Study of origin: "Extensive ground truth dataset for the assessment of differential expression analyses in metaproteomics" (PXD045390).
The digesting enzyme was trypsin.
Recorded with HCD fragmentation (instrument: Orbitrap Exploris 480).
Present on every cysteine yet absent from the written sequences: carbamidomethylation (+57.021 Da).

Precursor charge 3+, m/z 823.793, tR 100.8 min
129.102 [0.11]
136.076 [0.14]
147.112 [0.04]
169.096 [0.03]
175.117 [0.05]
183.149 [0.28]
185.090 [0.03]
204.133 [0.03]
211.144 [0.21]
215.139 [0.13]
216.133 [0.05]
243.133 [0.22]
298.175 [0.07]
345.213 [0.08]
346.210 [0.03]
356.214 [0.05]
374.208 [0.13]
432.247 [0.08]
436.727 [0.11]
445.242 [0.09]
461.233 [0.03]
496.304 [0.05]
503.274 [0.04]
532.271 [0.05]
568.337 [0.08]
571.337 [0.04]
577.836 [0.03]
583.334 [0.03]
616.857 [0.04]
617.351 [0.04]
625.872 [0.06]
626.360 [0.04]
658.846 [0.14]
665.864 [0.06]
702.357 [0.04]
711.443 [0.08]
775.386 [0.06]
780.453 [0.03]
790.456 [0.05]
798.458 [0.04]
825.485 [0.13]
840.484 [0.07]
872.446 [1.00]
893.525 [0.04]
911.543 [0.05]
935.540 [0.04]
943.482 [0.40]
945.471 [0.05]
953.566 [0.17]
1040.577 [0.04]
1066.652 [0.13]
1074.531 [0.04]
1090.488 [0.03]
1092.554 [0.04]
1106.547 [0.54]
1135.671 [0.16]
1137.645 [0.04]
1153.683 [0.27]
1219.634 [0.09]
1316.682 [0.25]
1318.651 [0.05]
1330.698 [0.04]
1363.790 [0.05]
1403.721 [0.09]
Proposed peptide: LELSKPATLLSPIYAPSNAASPTK [99%]
PTMs: none | Elemental formula: C112H185N27O35 | Calculated mass: 2468.3526 Da | Protein match: Polysaccharide chain length determinant N-terminal domain-containing protein (RL0810A, Q7WYS1) | Protein's organism: Rhizobium johnstonii | Residues the ladder does not order: L1-E2, S4-K5, P6-T8, S17-A20, P22-T23
Assignments:
872.45 y9
1106.55 y11
943.48 y10
183.15 internal PI-CO
1153.68 b11
1316.68 y13
243.13 b2
211.14 internal PI
953.57 b9
1135.67 b11-H2O
658.85 y13(2+)
136.08 immonium Y
215.14 a2
374.21 internal PIY
1066.65 b10
129.10 y1-H2O
436.73 y9(2+)
1403.72 y14
1219.63 y12
445.24 internal PIYA
568.34 b11-H2O(2+)
432.25 y4
345.21 y3
840.48 b8
298.18 internal LSP
775.39 y8
625.87 b12(2+)
216.13 internal SK
356.21 b3
790.46 b15-H2O(2+)
147.11 y1
571.34 b5
616.86 b12-H2O(2+)
702.36 y14(2+)
617.35 b12-NH3(2+)
169.10 internal PA
185.09 internal SP